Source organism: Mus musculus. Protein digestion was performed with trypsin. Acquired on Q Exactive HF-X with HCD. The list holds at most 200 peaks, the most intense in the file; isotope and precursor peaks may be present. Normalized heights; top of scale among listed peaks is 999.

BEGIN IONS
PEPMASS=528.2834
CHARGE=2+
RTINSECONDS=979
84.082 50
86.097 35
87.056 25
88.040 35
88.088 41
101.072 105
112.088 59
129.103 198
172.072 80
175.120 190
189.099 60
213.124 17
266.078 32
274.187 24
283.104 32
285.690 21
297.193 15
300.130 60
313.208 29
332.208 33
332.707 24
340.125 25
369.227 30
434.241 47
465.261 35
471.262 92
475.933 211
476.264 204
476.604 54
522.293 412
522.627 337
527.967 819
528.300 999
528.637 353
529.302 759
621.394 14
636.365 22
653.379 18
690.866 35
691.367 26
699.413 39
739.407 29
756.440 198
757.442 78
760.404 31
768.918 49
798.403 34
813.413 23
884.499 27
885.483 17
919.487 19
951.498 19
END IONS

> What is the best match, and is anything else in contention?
{"NGQGEPAKVR": "99%"}

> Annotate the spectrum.
175.12 [y1+], 274.19 [y2+], 285.69 [y5++], 699.41 [y6+], 756.44 [y7+], 884.50 [y8+], 471.26 [y9++], 172.07 [b2+], 300.13 [b3+], 739.41 [y7-NH3+], 434.24 [y8-NH3++], 283.10 [b3-NH3+], 340.13 [b4-NH3+], 87.06 [a1+], 297.19 [int PAK], 84.08 [imm. K-NH3], 101.07 [imm. Q], 112.09 [imm. R-NH3], 757.44 [y7+ isotope]

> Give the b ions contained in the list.
b2 and b3.

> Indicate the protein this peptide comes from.
Peptidyl-prolyl cis-trans isomerase NIMA-interacting 1 (Pin1, Q9QUR7), residues 49 to 58.

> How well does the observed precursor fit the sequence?
Theoretical m/z = 528.2833, thus error = +0.3 ppm.